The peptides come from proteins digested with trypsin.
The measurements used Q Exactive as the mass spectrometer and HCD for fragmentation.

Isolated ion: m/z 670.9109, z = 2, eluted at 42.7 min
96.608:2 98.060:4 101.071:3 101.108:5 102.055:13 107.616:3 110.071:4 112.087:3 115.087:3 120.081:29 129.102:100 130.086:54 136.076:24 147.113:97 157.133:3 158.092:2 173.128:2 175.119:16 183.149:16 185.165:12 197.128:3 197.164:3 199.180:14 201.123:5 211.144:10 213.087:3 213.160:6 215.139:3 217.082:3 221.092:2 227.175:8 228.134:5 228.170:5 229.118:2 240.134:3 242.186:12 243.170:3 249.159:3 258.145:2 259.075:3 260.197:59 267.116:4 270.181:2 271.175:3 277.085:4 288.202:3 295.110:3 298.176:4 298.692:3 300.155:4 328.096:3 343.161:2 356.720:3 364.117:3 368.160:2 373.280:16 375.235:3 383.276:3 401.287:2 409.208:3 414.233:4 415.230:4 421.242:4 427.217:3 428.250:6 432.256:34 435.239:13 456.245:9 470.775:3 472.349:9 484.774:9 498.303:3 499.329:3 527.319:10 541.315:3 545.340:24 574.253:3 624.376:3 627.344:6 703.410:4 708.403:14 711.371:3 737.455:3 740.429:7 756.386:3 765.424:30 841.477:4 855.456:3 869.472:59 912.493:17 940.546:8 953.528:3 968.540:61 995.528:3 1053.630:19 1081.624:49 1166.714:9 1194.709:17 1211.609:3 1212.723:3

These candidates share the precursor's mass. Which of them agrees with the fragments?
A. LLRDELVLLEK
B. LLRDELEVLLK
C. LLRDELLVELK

Pick B, LLRDELEVLLK. Count of matched b and y ions: 7 for A, 16 for B and 10 for C.

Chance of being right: 99%
Annotation:
* 101.11 = imm(K)
* 102.06 = imm(E)
* 112.09 = imm(R-NH3)
* 129.10 = y1-H2O
* 130.09 = y1-NH3
* 147.11 = y1
* 185.17 = VL-CO internal
* 199.18 = a2
* 201.12 = EV-CO internal
* 213.16 = VL internal
* 227.18 = b2
* 229.12 = EV internal
* 242.19 = y2-H2O
* 243.17 = y2-NH3
* 260.20 = y2
* 373.28 = y3
* 383.28 = b3
* 435.24 = b7²⁺
* 470.78 = y8-H2O²⁺
* 472.35 = y4
* 484.77 = b8²⁺
* 498.30 = b4
* 541.32 = b9²⁺
* 627.34 = b5
* 740.43 = b6
* 841.48 = a7
* 869.47 = b7
* 940.55 = a8
* 968.54 = b8
* 1053.63 = a9
* 1081.62 = b9
* 1166.71 = a10
* 1194.71 = b10
Probably co-isolated: VKADIPLSEM[+15.9949]FGYIGSLR [z=3] - y1 175.12, b2 228.17, y2 288.20, y3 375.24, b4 414.23, y4 432.26, b5 527.32, y5 545.34, y6 708.40, b7 737.46, y7 765.42, y8 912.49, b9 953.53